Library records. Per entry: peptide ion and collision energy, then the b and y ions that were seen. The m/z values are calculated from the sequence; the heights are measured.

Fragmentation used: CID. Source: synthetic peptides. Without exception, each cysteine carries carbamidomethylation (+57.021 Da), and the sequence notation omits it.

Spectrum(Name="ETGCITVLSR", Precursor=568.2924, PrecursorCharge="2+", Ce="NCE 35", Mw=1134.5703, peaks=[(175.119, 45, "y1"), (231.098, 28, "b2"), (262.151, 491, "y2"), (288.119, 6, "b3"), (288.179, 6, "y5^2"), (375.235, 899, "y3"), (424.737, 84, "y7^2"), (448.150, 40, "b4"), (453.247, 80, "y8^2"), (474.303, 411, "y4"), (503.771, 18, "y9^2"), (561.234, 60, "b5"), (575.351, 999, "y5"), (662.281, 23, "b6"), (688.435, 437, "y6"), (761.350, 51, "b7"), (848.466, 30, "y7"), (874.434, 76, "b8"), (905.487, 195, "y8"), (961.466, 14, "b9"), (1006.535, 3, "y9")])

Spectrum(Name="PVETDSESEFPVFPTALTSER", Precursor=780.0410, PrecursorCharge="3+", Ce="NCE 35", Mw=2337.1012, peaks=[(303.166, 3, "y5^2"), (304.162, 9, "y2"), (326.171, 27, "b3"), (389.209, 23, "y7^2"), (391.194, 50, "y3"), (427.219, 12, "b4"), (437.735, 140, "y8^2"), (492.241, 140, "y4"), (511.269, 306, "y9^2"), (542.246, 28, "b5"), (605.325, 111, "y5"), (609.330, 999, "y11^2"), (629.278, 38, "b6"), (676.362, 58, "y6"), (682.864, 127, "y12^2"), (747.385, 23, "y13^2"), (758.320, 172, "b7"), (845.352, 28, "b8"), (855.423, 28, "y15^2"), (874.463, 762, "y8"), (898.939, 15, "y16^2"), (956.452, 40, "y17^2"), (974.395, 294, "b9"), (1021.531, 256, "y9"), (1071.497, 8, "y19^2"), (1120.600, 62, "y10"), (1121.463, 470, "b10"), (1217.652, 150, "y11"), (1218.516, 133, "b11"), (1317.584, 238, "b12"), (1364.721, 10, "y12"), (1464.653, 80, "b13"), (1733.791, 1, "b16")])

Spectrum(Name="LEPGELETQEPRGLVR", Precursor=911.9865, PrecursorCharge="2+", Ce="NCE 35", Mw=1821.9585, peaks=[(274.187, 1, "y2"), (340.187, 1, "b3"), (387.271, 1, "y3"), (397.208, 11, "b4"), (444.293, 24, "y4"), (477.778, 1, "y8^2"), (526.251, 21, "b5"), (528.301, 35, "y9^2"), (592.823, 3, "y10^2"), (639.335, 6, "b6"), (649.365, 89, "y11^2"), (697.447, 168, "y6"), (713.886, 15, "y12^2"), (742.397, 7, "y13^2"), (768.377, 17, "b7"), (775.396, 1, "b14^2"), (790.923, 999, "y14^2"), (826.489, 9, "y7"), (855.444, 14, "y15^2"), (869.425, 6, "b8"), (954.548, 7, "y8"), (997.484, 7, "b9"), (1055.596, 33, "y9"), (1126.526, 44, "b10"), (1184.638, 7, "y10"), (1223.579, 1, "b11"), (1297.722, 3, "y11"), (1379.680, 18, "b12"), (1426.765, 1, "y12"), (1436.702, 1, "b13"), (1483.786, 1, "y13"), (1549.786, 3, "b14"), (1580.839, 2, "y14"), (1648.854, 28, "b15")])

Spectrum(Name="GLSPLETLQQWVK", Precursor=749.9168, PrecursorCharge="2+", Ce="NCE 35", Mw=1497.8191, peaks=[(246.181, 14, "y2"), (258.145, 14, "b3"), (355.198, 3, "b4"), (401.235, 2, "y6^2"), (432.261, 46, "y3"), (468.282, 14, "b5"), (516.280, 1, "y8^2"), (560.319, 75, "y4"), (572.822, 2, "y9^2"), (597.324, 47, "b6"), (621.348, 999, "y10^2"), (664.864, 399, "y11^2"), (688.378, 93, "y5"), (698.372, 24, "b7"), (721.406, 26, "y12^2"), (801.462, 63, "y6"), (811.456, 38, "b8"), (902.509, 129, "y7"), (939.515, 47, "b9"), (1031.552, 86, "y8"), (1067.573, 42, "b10"), (1144.636, 14, "y9"), (1241.689, 90, "y10"), (1253.652, 34, "b11"), (1328.721, 11, "y11"), (1352.721, 79, "b12")])

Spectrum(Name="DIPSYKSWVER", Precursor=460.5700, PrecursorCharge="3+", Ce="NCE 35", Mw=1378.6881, peaks=[(175.119, 3, "y1"), (202.119, 8, "y3^2"), (229.118, 93, "b2"), (304.162, 2, "y2"), (326.171, 3, "b3"), (338.674, 1, "y5^2"), (396.200, 3, "b7^2"), (402.722, 1, "y6^2"), (403.230, 5, "y3"), (413.203, 1, "b4"), (489.240, 2, "b8^2"), (527.769, 13, "y8^2"), (576.266, 999, "b5"), (576.296, 999, "y9^2"), (589.309, 2, "y4"), (603.295, 1, "b10^2"), (676.341, 1, "y5"), (704.361, 1, "b6"), (791.393, 1, "b7")])

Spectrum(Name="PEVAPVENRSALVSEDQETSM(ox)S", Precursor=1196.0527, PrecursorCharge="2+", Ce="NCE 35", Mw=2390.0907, peaks=[(340.117, 4, "y3"), (397.208, 40, "b4"), (441.165, 31, "y4"), (494.261, 21, "b5"), (570.208, 22, "y5"), (593.329, 35, "b6"), (632.338, 1, "b12^2"), (698.266, 93, "y6"), (722.372, 77, "b7"), (725.388, 8, "b14^2"), (778.349, 30, "y14^2"), (813.293, 49, "y7"), (835.370, 3, "y15^2"), (836.415, 28, "b8"), (847.423, 33, "b16^2"), (899.892, 18, "y16^2"), (911.453, 37, "b17^2"), (942.336, 39, "y8"), (949.426, 18, "y17^2"), (992.516, 116, "b9"), (997.952, 253, "y18^2"), (1026.498, 116, "b19^2"), (1029.368, 379, "y9"), (1070.014, 67, "b20^2"), (1079.548, 85, "b10"), (1083.005, 13, "y20^2"), (1128.436, 150, "y10"), (1143.531, 160, "b21^2"), (1147.526, 18, "y21^2"), (1150.585, 245, "b11"), (1241.520, 77, "y11"), (1263.669, 234, "b12"), (1312.557, 31, "y12"), (1362.738, 999, "b13"), (1399.589, 44, "y13"), (1449.770, 88, "b14"), (1555.690, 62, "y14"), (1578.812, 204, "b15"), (1669.733, 122, "y15"), (1693.839, 253, "b16"), (1798.776, 75, "y16"), (1821.898, 79, "b17"), (1897.844, 12, "y17"), (1950.940, 54, "b18"), (1994.897, 216, "y18")])

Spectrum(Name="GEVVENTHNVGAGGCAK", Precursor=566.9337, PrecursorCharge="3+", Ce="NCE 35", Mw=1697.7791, peaks=[(187.071, 82, "b2"), (189.594, 1, "y3^2"), (218.105, 4, "y4^2"), (218.150, 4, "y2"), (246.615, 2, "y5^2"), (282.134, 11, "y6^2"), (286.140, 159, "b3"), (310.645, 22, "y7^2"), (378.181, 5, "y3"), (385.208, 87, "b4"), (417.200, 20, "y9^2"), (433.704, 9, "b8^2"), (435.202, 75, "y4"), (492.223, 315, "y5"), (514.251, 51, "b5"), (536.254, 35, "y11^2"), (540.259, 269, "b10^2"), (563.261, 1, "y6"), (568.770, 2, "b11^2"), (593.275, 78, "y12^2"), (604.289, 134, "b12^2"), (620.282, 607, "y7"), (628.294, 17, "b6"), (632.799, 76, "b13^2"), (657.796, 337, "y13^2"), (661.310, 6, "b14^2"), (707.331, 999, "y14^2"), (719.350, 17, "y8"), (729.341, 20, "b7"), (741.326, 5, "b15^2"), (756.865, 698, "y15^2"), (776.844, 11, "b16^2"), (821.386, 2, "y16^2"), (833.393, 9, "y9"), (866.400, 8, "b8"), (970.452, 2, "y10"), (980.443, 34, "b9"), (1071.500, 1, "y11"), (1079.512, 14, "b10"), (1136.533, 5, "b11"), (1207.570, 1, "b12")])

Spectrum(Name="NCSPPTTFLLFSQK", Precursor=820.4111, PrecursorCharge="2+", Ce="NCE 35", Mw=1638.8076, peaks=[(275.081, 167, "b2"), (275.171, 167, "y2"), (362.113, 142, "b3"), (362.203, 142, "y3"), (459.166, 4, "b4"), (492.282, 4, "y8^2"), (509.272, 72, "y4"), (542.805, 4, "y9^2"), (556.218, 5, "b5"), (591.332, 5, "y10^2"), (622.356, 58, "y5"), (639.858, 614, "y11^2"), (657.266, 16, "b6"), (683.374, 130, "y12^2"), (735.440, 67, "y6"), (758.314, 36, "b7"), (763.390, 101, "y13^2"), (882.508, 83, "y7"), (905.382, 23, "b8"), (983.556, 47, "y8"), (1018.466, 35, "b9"), (1084.604, 13, "y9"), (1131.550, 45, "b10"), (1181.656, 98, "y10"), (1278.619, 999, "b11"), (1278.709, 999, "y11"), (1365.651, 415, "b12"), (1365.741, 415, "y12"), (1493.709, 21, "b13"), (1525.772, 2, "y13")])

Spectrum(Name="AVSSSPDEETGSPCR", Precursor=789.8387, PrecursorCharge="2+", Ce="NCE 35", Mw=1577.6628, peaks=[(258.145, 20, "b3"), (335.150, 4, "y2"), (345.177, 9, "b4"), (432.202, 409, "y3"), (432.209, 409, "b5"), (519.234, 97, "y4"), (529.262, 7, "b6"), (574.238, 116, "y10^2"), (576.256, 136, "y5"), (617.754, 86, "y11^2"), (644.289, 24, "b7"), (661.270, 75, "y12^2"), (677.304, 170, "y6"), (704.786, 532, "y13^2"), (754.320, 42, "y14^2"), (773.331, 43, "b8"), (806.346, 87, "y7"), (902.374, 53, "b9"), (935.389, 40, "y8"), (1003.421, 60, "b10"), (1050.416, 27, "y9"), (1060.443, 47, "b11"), (1147.468, 999, "y10"), (1147.475, 999, "b12"), (1234.500, 123, "y11"), (1244.528, 5, "b13"), (1321.532, 51, "y12"), (1404.558, 21, "b14"), (1408.564, 52, "y13")])

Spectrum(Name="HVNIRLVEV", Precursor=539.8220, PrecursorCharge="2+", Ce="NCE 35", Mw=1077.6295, peaks=[(237.135, 303, "b2"), (247.129, 23, "y2"), (308.195, 11, "y5^2"), (310.685, 62, "b5^2"), (346.197, 23, "y3"), (351.178, 41, "b3"), (367.227, 59, "b6^2"), (416.761, 361, "b7^2"), (459.281, 50, "y4"), (464.262, 74, "b4"), (471.293, 111, "y8^2"), (481.283, 999, "b8^2"), (615.382, 53, "y5"), (620.363, 34, "b5"), (728.466, 81, "y6"), (733.447, 77, "b6"), (832.515, 159, "b7"), (842.509, 983, "y7"), (941.578, 293, "y8"), (961.558, 37, "b8")])

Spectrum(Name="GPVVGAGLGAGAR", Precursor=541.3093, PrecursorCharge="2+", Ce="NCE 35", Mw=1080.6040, peaks=[(155.081, 12, "b2"), (175.119, 18, "y1"), (246.156, 22, "y2"), (254.150, 177, "b3"), (303.178, 102, "y3"), (353.218, 226, "b4"), (365.204, 13, "y9^2"), (374.215, 108, "y4"), (410.240, 102, "b5"), (414.738, 38, "y10^2"), (431.236, 399, "y5"), (464.272, 32, "y11^2"), (481.277, 254, "b6"), (512.799, 17, "y12^2"), (601.342, 425, "y7"), (651.382, 238, "b8"), (672.379, 211, "y8"), (708.404, 81, "b9"), (729.400, 999, "y9"), (779.441, 80, "b10"), (828.469, 417, "y10"), (836.462, 32, "b11"), (907.500, 34, "b12"), (927.537, 36, "y11")])

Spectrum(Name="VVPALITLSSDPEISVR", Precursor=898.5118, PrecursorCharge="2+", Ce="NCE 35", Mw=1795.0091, peaks=[(274.187, 11, "y2"), (296.197, 4, "b3"), (361.219, 194, "y3"), (367.234, 33, "b4"), (451.733, 3, "y8^2"), (474.303, 72, "y4"), (480.318, 60, "b5"), (495.249, 10, "y9^2"), (551.791, 5, "y10^2"), (593.402, 138, "b6"), (602.314, 1, "y11^2"), (603.346, 12, "y5"), (658.856, 3, "y12^2"), (694.450, 104, "b7"), (700.399, 977, "y6"), (715.398, 4, "y13^2"), (750.917, 4, "y14^2"), (799.443, 999, "y15^2"), (807.534, 449, "b8"), (815.426, 560, "y7"), (848.978, 7, "y16^2"), (902.458, 68, "y8"), (981.598, 85, "b10"), (989.490, 989, "y9"), (1096.625, 294, "b11"), (1102.574, 225, "y10"), (1193.678, 9, "b12"), (1203.622, 343, "y11"), (1316.706, 119, "y12"), (1322.720, 25, "b13"), (1429.790, 20, "y13"), (1435.804, 210, "b14"), (1500.827, 3, "y14"), (1522.836, 23, "b15"), (1597.880, 18, "y15"), (1621.905, 30, "b16")])

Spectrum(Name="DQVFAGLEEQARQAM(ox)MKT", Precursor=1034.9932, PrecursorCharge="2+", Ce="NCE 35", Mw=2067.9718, peaks=[(343.161, 59, "b3"), (379.201, 25, "y3"), (490.230, 50, "b4"), (526.236, 73, "y4"), (561.267, 40, "b5"), (597.273, 29, "y5"), (605.289, 17, "y10^2"), (618.288, 37, "b6"), (669.811, 19, "y11^2"), (725.332, 44, "y6"), (726.353, 40, "y12^2"), (731.372, 70, "b7"), (736.860, 33, "b13^2"), (754.863, 50, "y13^2"), (772.379, 65, "b14^2"), (790.382, 94, "y14^2"), (845.896, 148, "b15^2"), (860.415, 86, "b8"), (863.916, 219, "y15^2"), (881.433, 193, "y7"), (911.417, 159, "b16^2"), (913.450, 135, "y16^2"), (952.470, 178, "y8"), (975.464, 270, "b17^2"), (977.480, 999, "y17^2"), (989.457, 102, "b9")])

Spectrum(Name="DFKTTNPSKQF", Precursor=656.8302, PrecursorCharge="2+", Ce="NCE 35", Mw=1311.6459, peaks=[(263.103, 14, "b2"), (294.145, 68, "y2"), (297.150, 7, "b5^2"), (354.172, 7, "b6^2"), (391.198, 39, "b3"), (411.211, 12, "y7^2"), (422.240, 57, "y3"), (446.214, 10, "b8^2"), (461.735, 34, "y8^2"), (492.245, 89, "b4"), (509.272, 51, "y4"), (510.261, 56, "b9^2"), (525.783, 97, "y9^2"), (574.291, 380, "b10^2"), (593.293, 102, "b5"), (599.317, 999, "y10^2"), (606.325, 362, "y5"), (707.336, 173, "b6"), (720.367, 85, "y6"), (804.389, 31, "b7"), (821.415, 102, "y7"), (891.421, 58, "b8"), (922.463, 212, "y8"), (1019.516, 337, "b9"), (1050.558, 23, "y9"), (1147.574, 21, "b10"), (1197.626, 1, "y10")])